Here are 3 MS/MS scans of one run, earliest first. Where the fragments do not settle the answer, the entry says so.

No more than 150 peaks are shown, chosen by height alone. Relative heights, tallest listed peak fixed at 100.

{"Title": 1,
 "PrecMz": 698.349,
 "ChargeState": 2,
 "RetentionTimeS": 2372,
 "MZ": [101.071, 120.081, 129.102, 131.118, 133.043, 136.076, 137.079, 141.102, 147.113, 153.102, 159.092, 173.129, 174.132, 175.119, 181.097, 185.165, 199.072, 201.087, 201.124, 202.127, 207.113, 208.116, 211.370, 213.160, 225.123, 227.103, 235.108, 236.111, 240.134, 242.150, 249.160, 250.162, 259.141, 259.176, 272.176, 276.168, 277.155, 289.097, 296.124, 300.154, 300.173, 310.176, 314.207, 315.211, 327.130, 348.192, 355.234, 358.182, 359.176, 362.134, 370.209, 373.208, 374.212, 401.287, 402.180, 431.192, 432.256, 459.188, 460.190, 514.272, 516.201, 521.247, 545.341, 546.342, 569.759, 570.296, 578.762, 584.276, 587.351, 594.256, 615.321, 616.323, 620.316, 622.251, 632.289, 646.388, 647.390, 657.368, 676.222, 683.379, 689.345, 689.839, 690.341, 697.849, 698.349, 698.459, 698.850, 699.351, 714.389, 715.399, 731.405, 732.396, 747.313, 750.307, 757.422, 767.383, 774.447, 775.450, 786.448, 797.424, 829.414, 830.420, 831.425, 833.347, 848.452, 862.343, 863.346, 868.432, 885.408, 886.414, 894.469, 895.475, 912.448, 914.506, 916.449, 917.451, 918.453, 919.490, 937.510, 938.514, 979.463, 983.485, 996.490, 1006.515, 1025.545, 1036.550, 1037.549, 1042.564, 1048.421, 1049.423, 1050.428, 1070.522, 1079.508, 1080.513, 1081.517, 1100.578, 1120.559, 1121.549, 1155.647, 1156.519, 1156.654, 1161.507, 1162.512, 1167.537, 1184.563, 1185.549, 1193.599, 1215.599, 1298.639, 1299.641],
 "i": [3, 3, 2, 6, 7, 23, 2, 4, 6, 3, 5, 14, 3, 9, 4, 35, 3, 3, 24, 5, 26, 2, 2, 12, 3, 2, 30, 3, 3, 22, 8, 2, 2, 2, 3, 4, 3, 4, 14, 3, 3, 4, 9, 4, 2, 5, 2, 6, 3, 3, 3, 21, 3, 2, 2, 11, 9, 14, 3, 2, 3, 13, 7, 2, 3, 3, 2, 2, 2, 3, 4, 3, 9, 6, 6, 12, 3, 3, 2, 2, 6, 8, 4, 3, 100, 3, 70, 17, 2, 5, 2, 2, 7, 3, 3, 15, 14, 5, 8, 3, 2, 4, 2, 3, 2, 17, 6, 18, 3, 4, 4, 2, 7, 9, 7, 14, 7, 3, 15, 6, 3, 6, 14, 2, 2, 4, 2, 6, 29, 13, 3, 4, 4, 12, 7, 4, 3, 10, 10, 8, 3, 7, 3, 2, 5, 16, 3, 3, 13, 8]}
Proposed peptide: [Delta:H(2)C(2)]-PGDYYQTLGVTR
Confidence: more likely than not
Measured neutral mass: 1394.683 Da
Labelled peaks: 698.35 parent(2+) | 698.85 parent(2+) 13C | 136.08 imm(Y) | 699.35 parent(2+) 13C2 | 937.51 y(8) | 774.45 y(7) | 296.12 b(3) | 459.19 b(4) | 646.39 y(6) | 431.19 a(4) | 175.12 y(1) | 432.26 y(4) | 689.84 parent-NH3(2+) | 545.34 y(5) | 938.51 y(8) 13C | 689.35 parent-H2O(2+) | 622.25 b(5) | 775.45 y(7) 13C | 276.17 y(2) | 690.34 parent-NH3(2+) 13C | 181.10 b(2) | 1100.58 y(9) | 1215.60 y(10) | 750.31 b(6) | 594.26 a(5) | 757.42 y(7)-NH3 | 833.35 b(7)-H2O | 153.10 a(2) | 647.39 y(6) 13C | 460.19 b(4) 13C | 101.07 imm(Q) | 546.34 y(5) 13C | 137.08 imm(Y) 13C | 259.14 y(2)-NH3

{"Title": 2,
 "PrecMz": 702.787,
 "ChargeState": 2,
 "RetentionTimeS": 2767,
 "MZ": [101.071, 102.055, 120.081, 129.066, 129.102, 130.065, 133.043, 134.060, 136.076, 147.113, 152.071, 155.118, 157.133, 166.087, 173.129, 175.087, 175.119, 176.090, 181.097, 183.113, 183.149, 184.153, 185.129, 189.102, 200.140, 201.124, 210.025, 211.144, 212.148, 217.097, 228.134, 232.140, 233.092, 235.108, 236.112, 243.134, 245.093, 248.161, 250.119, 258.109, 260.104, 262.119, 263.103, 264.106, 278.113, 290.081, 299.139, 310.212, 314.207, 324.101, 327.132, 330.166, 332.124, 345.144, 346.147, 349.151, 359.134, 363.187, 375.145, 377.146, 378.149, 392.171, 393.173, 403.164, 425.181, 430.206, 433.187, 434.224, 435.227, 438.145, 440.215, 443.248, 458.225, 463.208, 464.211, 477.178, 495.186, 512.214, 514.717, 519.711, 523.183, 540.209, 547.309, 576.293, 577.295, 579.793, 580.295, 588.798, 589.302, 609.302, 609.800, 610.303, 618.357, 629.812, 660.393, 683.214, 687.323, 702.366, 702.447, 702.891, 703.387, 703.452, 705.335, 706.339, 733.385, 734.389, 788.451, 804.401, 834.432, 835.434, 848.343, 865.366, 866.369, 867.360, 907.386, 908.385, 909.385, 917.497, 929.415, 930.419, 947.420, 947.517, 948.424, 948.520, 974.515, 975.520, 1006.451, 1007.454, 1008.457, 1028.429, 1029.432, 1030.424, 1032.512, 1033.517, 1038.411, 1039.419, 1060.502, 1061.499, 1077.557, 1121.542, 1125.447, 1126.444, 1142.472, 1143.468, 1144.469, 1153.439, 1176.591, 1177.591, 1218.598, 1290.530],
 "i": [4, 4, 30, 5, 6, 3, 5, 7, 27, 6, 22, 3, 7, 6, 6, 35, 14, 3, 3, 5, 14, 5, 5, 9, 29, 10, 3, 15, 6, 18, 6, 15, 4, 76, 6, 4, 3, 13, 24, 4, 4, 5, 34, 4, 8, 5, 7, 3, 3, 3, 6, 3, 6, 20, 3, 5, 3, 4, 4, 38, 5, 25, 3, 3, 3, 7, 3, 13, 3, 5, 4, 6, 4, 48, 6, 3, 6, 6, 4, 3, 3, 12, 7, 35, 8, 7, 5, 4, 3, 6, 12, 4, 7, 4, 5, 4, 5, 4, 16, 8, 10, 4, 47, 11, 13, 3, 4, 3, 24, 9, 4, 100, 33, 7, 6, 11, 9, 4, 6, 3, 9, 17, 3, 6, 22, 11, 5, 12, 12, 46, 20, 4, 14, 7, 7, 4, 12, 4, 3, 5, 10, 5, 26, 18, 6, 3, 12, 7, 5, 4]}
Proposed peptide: N[Deamidated]FNYC[Carbamidomethyl]ELAC[Carbamidomethyl]GR
Confidence: almost certain
PTMs: deamidation on N1, carbamidomethylation on C5 and carbamidomethylation on C9
Elemental formula: C58H85N17O20S2
Bonds covered: 9 of 10
Measured neutral mass: 1403.559 Da
Labelled peaks: 865.37 y(7) | 235.11 a(2) | 463.21 y(4) | 705.34 y(6) | 1028.43 y(8) | 377.15 b(3) | 576.29 y(5) | 263.10 b(2) | 866.37 y(7) 13C | 120.08 imm(F) | 136.08 imm(Y) | 1142.47 y(9) | 392.17 y(3) | 250.12 internal-NY-CO | 1029.43 y(8) 13C | 1143.47 y(9) 13C | 232.14 y(2) | 175.12 y(1) | 540.21 b(4) | 706.34 y(6) 13C | 1125.45 y(9)-NH3 | 577.30 y(5) 13C | 278.11 internal-NY | 157.13 internal-LA-CO | 464.21 y(4) 13C | 1144.47 y(9) 13C2 | 236.11 a(2) 13C | 512.21 a(4) | 185.13 internal-LA | 378.15 b(3) 13C | 262.12 internal-FN | 349.15 a(3) | 133.04 imm(C(cam)) | 687.32 y(6)-H2O | 438.15 internal-NYC[Carbamidomethyl] | 290.08 internal-C[Carbamidomethyl]E | 1126.44 y(9)-NH3 13C | 514.72 y(8)(2+) | 848.34 y(7)-NH3 | 264.11 b(2) 13C | 102.06 imm(E) | 375.15 y(3)-NH3 | 243.13 internal-EL | 683.21 b(5)-NH3 | 523.18 b(4)-NH3 | 425.18 internal-FNY | 359.13 b(3)-H2O | 245.09 b(2)-H2O | 324.10 internal-YC[Carbamidomethyl] | 403.16 internal-C[Carbamidomethyl]EL | 433.19 y(7)(2+) | 393.17 y(3) 13C

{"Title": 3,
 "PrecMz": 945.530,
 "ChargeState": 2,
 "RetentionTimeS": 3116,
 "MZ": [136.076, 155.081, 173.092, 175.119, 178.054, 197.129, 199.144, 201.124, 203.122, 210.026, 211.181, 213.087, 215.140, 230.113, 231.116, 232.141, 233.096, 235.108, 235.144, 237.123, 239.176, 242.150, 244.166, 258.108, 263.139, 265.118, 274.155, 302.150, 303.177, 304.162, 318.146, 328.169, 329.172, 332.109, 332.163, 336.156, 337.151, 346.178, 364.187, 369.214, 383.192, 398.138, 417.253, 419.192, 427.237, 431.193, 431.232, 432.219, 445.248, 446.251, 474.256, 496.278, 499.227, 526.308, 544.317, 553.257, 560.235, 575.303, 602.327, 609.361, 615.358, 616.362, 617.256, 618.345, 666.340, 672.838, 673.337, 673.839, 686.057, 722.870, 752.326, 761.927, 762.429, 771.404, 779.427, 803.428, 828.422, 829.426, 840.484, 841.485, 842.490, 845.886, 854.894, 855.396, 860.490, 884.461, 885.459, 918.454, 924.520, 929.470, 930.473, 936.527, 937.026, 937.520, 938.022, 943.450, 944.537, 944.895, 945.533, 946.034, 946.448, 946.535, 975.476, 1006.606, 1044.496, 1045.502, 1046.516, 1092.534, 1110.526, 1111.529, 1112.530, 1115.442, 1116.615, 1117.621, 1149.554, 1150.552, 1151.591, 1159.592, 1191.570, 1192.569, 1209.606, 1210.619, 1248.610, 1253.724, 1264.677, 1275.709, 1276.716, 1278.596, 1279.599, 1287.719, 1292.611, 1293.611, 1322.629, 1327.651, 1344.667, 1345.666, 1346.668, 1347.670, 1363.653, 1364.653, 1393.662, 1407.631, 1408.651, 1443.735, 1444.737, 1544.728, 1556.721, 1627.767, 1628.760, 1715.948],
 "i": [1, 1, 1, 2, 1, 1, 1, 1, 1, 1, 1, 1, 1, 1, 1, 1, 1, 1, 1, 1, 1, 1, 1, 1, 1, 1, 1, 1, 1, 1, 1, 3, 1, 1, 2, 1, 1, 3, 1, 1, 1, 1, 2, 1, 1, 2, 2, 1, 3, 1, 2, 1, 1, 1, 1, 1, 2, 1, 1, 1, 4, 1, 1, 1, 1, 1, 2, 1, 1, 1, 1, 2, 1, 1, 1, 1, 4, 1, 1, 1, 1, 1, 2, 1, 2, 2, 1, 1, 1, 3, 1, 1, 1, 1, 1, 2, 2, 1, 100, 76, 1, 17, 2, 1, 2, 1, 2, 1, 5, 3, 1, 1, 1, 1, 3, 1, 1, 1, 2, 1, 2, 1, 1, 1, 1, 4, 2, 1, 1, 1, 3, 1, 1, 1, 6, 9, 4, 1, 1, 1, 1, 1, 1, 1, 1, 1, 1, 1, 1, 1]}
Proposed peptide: [Delta:H(2)C(2)]-VLEQIIQRPGDNVVAGR
Confidence: more likely than not
Measured neutral mass: 1889.045 Da
Labelled peaks: 945.53 parent(2+) | 946.03 parent(2+) 13C | 946.54 parent(2+) 13C2 | 615.36 y(6) | 1275.71 b(11) | 884.46 y(9) | 761.93 y(14)(2+) | 1276.72 b(11) 13C | 175.12 y(1) | 762.43 y(14)(2+) 13C | 1006.61 b(8) | 496.28 b(4) | 937.03 parent-NH3(2+) | 609.36 b(5) | 303.18 y(3) | 616.36 y(6) 13C | 1264.68 y(12)-NH3 | 885.46 y(9) 13C | 239.18 b(2) | 937.52 parent-NH3(2+) 13C | 232.14 y(2) | 211.18 a(2) | 1151.59 y(11)-NH3 | 938.02 parent-NH3(2+) 13C2 | 936.53 parent-H2O(2+) | 1715.95 b(16)

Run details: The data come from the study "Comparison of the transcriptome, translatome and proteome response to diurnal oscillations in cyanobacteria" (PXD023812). The analysed material came from Synechocystis sp. PCC 6803 substr. GT-I. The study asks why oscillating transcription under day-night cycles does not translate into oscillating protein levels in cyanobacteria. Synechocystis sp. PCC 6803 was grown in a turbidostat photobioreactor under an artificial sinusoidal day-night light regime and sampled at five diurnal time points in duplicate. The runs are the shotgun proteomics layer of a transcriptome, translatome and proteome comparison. Bead-beating lysis in 8 M urea/TEAB, DTT/CAA reduction-alkylation, Lys-C then trypsin digestion, C18 Sep-Pak cleanup; nanoLC on 50 cm C18 column, 90 min gradient, Q Exactive HF data-dependent Top 8 acquisition. Sample conditions: strain: PCC 6803 substrain GT-I; material: cells; medium: BG-11; setting: turbidostat photobioreactor, artificial day-night light regime, 7% CO2. Digested with trypsin. The peptide ions were fragmented by HCD; the mass spectrometer was Q Exactive HF.